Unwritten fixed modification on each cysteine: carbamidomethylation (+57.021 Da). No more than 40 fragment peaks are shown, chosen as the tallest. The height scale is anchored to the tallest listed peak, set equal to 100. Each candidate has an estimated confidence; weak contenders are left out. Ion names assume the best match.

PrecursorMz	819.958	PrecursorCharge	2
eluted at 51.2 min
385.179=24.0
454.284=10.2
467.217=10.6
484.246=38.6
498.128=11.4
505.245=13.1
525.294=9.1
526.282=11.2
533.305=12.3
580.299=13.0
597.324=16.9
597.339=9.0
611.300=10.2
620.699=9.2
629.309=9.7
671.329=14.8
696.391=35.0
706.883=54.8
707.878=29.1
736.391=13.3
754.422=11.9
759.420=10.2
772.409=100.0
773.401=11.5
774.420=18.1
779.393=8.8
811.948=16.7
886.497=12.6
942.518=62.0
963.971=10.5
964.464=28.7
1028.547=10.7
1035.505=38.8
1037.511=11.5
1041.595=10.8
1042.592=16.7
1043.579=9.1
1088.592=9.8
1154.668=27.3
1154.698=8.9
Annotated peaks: none
Interpretation: no reliable match
Neutral mass: 1637.901 Da

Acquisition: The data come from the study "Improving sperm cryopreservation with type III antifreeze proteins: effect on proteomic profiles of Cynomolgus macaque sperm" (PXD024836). The sample: organism: Macaca fascicularis; material: sperm. Digested with trypsin. Spectrometer: timsTOF Pro.